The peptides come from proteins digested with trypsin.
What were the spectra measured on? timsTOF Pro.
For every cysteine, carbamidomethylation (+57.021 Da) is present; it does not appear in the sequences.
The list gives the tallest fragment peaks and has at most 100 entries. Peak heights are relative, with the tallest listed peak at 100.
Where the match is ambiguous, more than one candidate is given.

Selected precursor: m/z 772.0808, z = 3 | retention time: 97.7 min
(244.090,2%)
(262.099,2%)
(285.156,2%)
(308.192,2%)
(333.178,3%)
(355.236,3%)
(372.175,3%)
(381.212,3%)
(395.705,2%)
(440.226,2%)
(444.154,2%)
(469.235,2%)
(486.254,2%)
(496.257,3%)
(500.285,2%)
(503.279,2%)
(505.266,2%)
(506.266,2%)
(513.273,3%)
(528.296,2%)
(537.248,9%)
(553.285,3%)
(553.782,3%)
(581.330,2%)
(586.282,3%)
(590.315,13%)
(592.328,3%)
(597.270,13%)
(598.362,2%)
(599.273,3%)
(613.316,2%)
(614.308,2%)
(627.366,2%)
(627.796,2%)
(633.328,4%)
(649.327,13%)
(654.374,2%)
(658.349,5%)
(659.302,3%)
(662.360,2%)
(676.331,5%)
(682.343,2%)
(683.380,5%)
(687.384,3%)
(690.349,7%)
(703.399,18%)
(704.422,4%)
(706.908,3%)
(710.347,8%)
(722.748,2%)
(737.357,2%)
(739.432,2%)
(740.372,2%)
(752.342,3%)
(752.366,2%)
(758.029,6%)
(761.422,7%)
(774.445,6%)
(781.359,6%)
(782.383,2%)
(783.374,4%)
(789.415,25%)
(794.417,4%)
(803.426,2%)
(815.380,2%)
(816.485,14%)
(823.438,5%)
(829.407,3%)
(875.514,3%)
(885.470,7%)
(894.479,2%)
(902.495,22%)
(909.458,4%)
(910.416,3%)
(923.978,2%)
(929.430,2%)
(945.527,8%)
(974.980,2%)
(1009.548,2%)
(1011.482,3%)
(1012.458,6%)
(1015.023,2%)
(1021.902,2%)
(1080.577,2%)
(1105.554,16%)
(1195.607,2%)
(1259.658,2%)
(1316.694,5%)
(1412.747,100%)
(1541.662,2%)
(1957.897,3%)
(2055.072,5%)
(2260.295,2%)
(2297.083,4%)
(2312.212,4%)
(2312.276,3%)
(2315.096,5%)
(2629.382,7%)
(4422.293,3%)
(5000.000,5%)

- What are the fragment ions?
  333.18 [y3 +DAK]; 503.28 [y5 +VA]; 590.32 [y6 +S]; 703.40 [y7 +L]; 816.49 [y8 +L]; 945.53 [y9 +E]; 1105.55 [y10 +C]; 553.29 [y10^2]; 658.35 [y12^2 +PL]; 1412.75 [y13 +P]; 505.27 [b4]; 633.33 [b5 +Q]; 690.35 [b6 +G]; 789.42 [b7 +V]; 902.50 [b8 +I]; 486.25 [y5-NH3]; 885.47 [b8-NH3]; 761.42 [a7]; 285.16 [int. QGV]; 597.27 [int. PPLCE]

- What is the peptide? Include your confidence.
  YIIDQGVIPPLCELLSVADAK
Assignment confidence: 99%

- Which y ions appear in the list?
  y3, y5, y6, y7, y8, y9, y10, y12 and y13.

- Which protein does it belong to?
  Importin subunit alpha (EDS130_LOCUS16797, A0A814JJH4, Adineta ricciae), residues 408 to 428; number of other genes with the same peptide: 1.

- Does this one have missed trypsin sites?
  Missed sites: 0.

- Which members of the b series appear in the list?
  b4, b5, b6, b7 and b8.